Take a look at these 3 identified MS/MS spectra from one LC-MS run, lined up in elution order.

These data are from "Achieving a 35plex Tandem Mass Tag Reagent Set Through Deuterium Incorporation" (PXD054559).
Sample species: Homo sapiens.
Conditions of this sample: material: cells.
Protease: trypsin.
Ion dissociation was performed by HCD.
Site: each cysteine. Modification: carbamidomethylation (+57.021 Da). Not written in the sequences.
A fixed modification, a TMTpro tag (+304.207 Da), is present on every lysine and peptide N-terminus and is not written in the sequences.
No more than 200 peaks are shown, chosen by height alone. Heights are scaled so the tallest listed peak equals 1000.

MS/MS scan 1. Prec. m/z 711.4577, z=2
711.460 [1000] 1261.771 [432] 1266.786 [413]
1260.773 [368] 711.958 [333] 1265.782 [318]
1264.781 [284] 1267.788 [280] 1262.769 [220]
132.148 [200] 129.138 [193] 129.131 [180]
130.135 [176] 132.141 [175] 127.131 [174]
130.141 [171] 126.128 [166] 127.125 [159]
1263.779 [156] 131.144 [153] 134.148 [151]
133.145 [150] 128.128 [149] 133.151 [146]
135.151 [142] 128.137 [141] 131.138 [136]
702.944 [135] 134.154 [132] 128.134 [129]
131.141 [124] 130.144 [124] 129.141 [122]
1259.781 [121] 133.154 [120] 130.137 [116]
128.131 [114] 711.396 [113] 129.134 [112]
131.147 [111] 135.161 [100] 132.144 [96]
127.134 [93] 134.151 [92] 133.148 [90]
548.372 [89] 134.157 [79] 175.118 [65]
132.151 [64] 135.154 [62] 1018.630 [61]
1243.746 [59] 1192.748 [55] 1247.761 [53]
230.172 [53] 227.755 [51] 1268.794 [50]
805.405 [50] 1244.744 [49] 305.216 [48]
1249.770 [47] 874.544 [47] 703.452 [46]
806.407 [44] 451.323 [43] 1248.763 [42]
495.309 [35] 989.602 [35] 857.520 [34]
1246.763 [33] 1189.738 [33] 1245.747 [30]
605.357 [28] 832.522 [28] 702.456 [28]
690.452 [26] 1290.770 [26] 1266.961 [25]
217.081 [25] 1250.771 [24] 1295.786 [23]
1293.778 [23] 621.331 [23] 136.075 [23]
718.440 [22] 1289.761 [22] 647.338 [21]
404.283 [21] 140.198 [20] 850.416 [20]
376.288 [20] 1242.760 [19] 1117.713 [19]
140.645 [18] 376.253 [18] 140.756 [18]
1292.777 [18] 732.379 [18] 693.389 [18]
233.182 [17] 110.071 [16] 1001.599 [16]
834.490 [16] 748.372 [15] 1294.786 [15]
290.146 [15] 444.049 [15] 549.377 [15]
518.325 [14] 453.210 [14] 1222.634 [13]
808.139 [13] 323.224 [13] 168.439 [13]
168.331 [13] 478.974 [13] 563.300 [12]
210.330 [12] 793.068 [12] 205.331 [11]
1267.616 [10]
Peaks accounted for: 451.323 (y1 +K), 548.372 (y2 +P), 1018.630 (y6), 404.283 (b1 +V), 518.325 (b2 +N), 605.357 (b3 +S), 718.440 (b4 +L), 874.544 (b5 +R), 1001.599 (y6-NH3), 857.520 (b5-NH3), 376.288 (a1), 702.456 (p-H2O++), 702.944 (p-NH3++), 711.460 (p++), 305.216 (intact tag), 126.128 (tag reporter), 127.125 (tag reporter), 127.131 (tag reporter), 127.134 (tag reporter), 128.128 (tag reporter), 128.131 (tag reporter), 128.134 (tag reporter), 128.137 (tag reporter), 129.131 (tag reporter), 129.134 (tag reporter), 129.138 (tag reporter), 129.141 (tag reporter), 130.135 (tag reporter), 130.137 (tag reporter), 130.141 (tag reporter), 130.144 (tag reporter), 131.138 (tag reporter), 131.141 (tag reporter), 131.144 (tag reporter), 131.147 (tag reporter), 132.141 (tag reporter), 132.144 (tag reporter), 132.148 (tag reporter), 132.151 (tag reporter), 133.145 (tag reporter), 133.148 (tag reporter), 133.151 (tag reporter), 133.154 (tag reporter), 134.148 (tag reporter), 134.151 (tag reporter), 134.154 (tag reporter), 134.157 (tag reporter), 135.151 (tag reporter), 135.154 (tag reporter), 135.161 (tag reporter), 549.377 (y2 13C), 703.452 (p-NH3++ 13C), 711.958 (p++ 13C)
Sequence: VNSLRPK (90%)
Intensity explained: 61%

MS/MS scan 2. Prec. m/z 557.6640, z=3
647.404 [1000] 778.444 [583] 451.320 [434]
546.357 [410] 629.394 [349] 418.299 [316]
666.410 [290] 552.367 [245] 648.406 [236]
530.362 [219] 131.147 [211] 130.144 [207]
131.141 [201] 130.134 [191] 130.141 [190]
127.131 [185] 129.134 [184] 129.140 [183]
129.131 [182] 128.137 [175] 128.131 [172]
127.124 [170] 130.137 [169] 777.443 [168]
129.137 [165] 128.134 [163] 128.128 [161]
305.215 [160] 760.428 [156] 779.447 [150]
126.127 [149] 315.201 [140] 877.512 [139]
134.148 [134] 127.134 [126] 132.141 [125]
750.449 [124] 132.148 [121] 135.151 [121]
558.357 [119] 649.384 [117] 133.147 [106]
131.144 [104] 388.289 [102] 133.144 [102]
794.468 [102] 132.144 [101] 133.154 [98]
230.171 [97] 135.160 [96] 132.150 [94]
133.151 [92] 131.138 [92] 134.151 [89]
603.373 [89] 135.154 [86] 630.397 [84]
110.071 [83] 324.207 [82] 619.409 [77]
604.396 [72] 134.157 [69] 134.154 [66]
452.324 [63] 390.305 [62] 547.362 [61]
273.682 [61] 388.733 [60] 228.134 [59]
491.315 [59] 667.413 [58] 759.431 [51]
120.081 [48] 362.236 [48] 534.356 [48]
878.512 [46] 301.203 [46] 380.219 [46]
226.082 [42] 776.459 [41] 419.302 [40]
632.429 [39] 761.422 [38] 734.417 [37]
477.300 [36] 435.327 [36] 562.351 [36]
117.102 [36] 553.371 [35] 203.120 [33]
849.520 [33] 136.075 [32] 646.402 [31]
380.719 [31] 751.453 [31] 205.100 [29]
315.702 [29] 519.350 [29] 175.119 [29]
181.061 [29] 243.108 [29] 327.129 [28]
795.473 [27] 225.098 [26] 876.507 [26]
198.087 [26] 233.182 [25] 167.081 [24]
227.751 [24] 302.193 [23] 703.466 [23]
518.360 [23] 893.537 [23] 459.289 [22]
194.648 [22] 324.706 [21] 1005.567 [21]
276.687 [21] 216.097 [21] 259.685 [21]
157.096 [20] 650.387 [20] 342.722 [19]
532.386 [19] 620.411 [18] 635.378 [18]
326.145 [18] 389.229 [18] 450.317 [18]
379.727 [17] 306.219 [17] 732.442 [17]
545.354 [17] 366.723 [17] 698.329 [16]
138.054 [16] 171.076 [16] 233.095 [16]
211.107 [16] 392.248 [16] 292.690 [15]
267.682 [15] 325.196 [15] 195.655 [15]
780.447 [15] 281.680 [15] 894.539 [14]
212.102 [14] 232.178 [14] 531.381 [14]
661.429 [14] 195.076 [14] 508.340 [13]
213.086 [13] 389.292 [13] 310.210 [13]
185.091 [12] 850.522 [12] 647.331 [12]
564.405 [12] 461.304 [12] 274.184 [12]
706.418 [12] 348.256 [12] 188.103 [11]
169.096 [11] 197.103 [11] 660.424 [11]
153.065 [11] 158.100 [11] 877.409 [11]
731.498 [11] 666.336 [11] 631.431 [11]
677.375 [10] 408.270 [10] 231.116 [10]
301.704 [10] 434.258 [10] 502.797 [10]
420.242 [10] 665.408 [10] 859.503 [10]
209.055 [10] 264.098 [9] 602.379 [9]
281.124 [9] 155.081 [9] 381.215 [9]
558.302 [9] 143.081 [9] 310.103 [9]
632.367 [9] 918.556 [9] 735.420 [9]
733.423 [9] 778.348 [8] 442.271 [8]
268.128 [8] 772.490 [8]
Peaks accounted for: 451.320 (y1 +K), 552.367 (y2 +T), 276.687 (y2++), 666.410 (y3 +N), 794.468 (y4 +Q), 893.537 (y5 +V), 418.299 (b1 +L), 546.357 (b2 +Q), 647.404 (b3 +T), 778.444 (b4 +M), 877.512 (b5 +V), 1005.567 (b6 +Q), 534.356 (y2-H2O), 267.682 (y2-H2O++), 649.384 (y3-NH3), 325.196 (y3-NH3++), 776.459 (y4-H2O), 777.443 (y4-NH3), 388.733 (y4-H2O++), 389.229 (y4-NH3++), 876.507 (y5-NH3), 629.394 (b3-H2O), 760.428 (b4-H2O), 761.422 (b4-NH3), 859.503 (b5-H2O), 390.305 (a1), 518.360 (a2), 619.409 (a3), 750.449 (a4), 849.520 (a5), 188.103 (NT-CO internal), 198.087 (NT-H2O internal), 203.120 (MV-CO internal), 205.100 (TM-CO internal), 216.097 (NT internal), 228.134 (VQ internal), 231.116 (MV internal), 233.095 (TM internal), 243.108 (QN internal), 305.215 (intact tag), 126.127 (tag reporter), 127.124 (tag reporter), 127.131 (tag reporter), 127.134 (tag reporter), 128.128 (tag reporter), 128.131 (tag reporter), 128.134 (tag reporter), 128.137 (tag reporter), 129.131 (tag reporter), 129.134 (tag reporter), 129.137 (tag reporter), 129.140 (tag reporter), 130.134 (tag reporter), 130.137 (tag reporter), 130.141 (tag reporter), 130.144 (tag reporter), 131.138 (tag reporter), 131.141 (tag reporter), 131.144 (tag reporter), 131.147 (tag reporter), 132.141 (tag reporter), 132.144 (tag reporter), 132.148 (tag reporter), 132.150 (tag reporter), 133.144 (tag reporter), 133.147 (tag reporter), 133.151 (tag reporter), 133.154 (tag reporter), 134.148 (tag reporter), 134.151 (tag reporter), 134.154 (tag reporter), 134.157 (tag reporter), 135.151 (tag reporter), 135.154 (tag reporter), 135.160 (tag reporter), 306.219 (intact tag 13C), 419.302 (b1 13C), 452.324 (y1 13C), 547.362 (b2 13C), 553.371 (y2 13C), 620.411 (a3 13C), 630.397 (b3-H2O 13C), 648.406 (b3 13C), 650.387 (y3-NH3 13C), 667.413 (y3 13C), 751.453 (a4 13C), 779.447 (b4 13C), 780.447 (b4 13C2), 795.473 (y4 13C), 850.522 (a5 13C), 878.512 (b5 13C), 894.539 (y5 13C)
Sequence: LQTMVQNTK (99%)
Intensity explained: 79%

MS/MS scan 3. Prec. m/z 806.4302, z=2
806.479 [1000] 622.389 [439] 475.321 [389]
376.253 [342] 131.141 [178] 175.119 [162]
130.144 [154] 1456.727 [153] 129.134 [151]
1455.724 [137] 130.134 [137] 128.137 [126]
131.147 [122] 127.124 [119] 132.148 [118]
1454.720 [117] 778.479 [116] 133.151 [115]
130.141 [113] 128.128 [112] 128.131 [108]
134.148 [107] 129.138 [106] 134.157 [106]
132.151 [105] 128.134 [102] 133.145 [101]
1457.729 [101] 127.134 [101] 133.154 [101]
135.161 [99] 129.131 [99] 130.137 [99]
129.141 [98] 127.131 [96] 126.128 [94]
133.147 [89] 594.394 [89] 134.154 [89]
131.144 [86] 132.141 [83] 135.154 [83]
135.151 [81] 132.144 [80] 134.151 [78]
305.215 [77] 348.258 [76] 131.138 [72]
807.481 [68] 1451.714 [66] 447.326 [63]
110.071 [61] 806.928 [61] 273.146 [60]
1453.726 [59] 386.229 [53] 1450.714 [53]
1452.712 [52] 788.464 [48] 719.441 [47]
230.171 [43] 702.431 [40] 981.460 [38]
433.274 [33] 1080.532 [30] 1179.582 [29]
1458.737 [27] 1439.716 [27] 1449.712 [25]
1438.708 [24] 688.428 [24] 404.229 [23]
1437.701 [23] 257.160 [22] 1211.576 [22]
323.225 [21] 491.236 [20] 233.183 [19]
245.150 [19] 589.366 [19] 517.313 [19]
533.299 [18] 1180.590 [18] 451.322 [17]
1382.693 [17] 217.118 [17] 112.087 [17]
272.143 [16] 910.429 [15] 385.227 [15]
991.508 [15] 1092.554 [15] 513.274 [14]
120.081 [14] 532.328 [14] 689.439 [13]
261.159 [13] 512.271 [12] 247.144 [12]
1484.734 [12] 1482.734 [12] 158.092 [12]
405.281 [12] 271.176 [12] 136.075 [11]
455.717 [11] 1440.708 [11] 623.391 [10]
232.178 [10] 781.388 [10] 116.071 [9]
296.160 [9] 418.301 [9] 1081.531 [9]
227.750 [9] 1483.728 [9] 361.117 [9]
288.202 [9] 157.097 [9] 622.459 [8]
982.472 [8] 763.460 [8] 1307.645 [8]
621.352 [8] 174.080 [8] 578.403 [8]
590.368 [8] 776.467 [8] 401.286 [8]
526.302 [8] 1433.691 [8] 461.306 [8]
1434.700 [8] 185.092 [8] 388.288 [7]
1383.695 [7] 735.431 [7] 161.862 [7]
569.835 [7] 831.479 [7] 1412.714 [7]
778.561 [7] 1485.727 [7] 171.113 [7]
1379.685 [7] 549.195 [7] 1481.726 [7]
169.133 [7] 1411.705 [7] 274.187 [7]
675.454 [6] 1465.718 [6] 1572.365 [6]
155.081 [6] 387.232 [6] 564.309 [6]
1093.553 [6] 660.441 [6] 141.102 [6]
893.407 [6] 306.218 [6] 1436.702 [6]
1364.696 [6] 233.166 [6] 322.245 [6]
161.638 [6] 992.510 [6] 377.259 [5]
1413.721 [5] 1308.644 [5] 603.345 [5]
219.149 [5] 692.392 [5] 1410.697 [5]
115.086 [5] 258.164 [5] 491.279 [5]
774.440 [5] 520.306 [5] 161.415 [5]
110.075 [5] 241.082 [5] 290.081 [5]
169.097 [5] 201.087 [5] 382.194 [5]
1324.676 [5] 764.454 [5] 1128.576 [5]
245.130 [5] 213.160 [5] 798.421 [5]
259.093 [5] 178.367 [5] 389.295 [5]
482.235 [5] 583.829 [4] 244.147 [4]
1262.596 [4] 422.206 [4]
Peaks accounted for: 175.119 (y1 +R), 288.202 (y2 +L), 401.286 (y3 +I), 532.328 (y4 +M), 702.431 (y6 +AV), 831.479 (y7 +E), 991.508 (y8 +C), 1092.554 (y9 +T), 1179.582 (y10 +S), 433.274 (b1 +Q), 520.306 (b2 +S), 621.352 (b3 +T), 781.388 (b4 +C), 910.429 (b5 +E), 981.460 (b6 +A), 1080.532 (b7 +V), 1211.576 (b8 +M), 1324.676 (b9 +I), 158.092 (y1-NH3), 271.176 (y2-NH3), 603.345 (b3-H2O), 893.407 (b5-NH3), 1307.645 (b9-NH3), 405.281 (a1), 112.087 (imm(R-NH3)), 305.215 (intact tag), 126.128 (tag reporter), 127.124 (tag reporter), 127.131 (tag reporter), 127.134 (tag reporter), 128.128 (tag reporter), 128.131 (tag reporter), 128.134 (tag reporter), 128.137 (tag reporter), 129.131 (tag reporter), 129.134 (tag reporter), 129.138 (tag reporter), 129.141 (tag reporter), 130.134 (tag reporter), 130.137 (tag reporter), 130.141 (tag reporter), 130.144 (tag reporter), 131.138 (tag reporter), 131.141 (tag reporter), 131.144 (tag reporter), 131.147 (tag reporter), 132.141 (tag reporter), 132.144 (tag reporter), 132.148 (tag reporter), 132.151 (tag reporter), 133.145 (tag reporter), 133.147 (tag reporter), 133.151 (tag reporter), 133.154 (tag reporter), 134.148 (tag reporter), 134.151 (tag reporter), 134.154 (tag reporter), 134.157 (tag reporter), 135.151 (tag reporter), 135.154 (tag reporter), 135.161 (tag reporter), 306.218 (intact tag 13C), 982.472 (b6 13C), 992.510 (y8 13C), 1081.531 (b7 13C), 1093.553 (y9 13C), 1180.590 (y10 13C), 1308.644 (b9-NH3 13C)
Sequence: QSTCEAVMILR (90%)
Intensity explained: 48%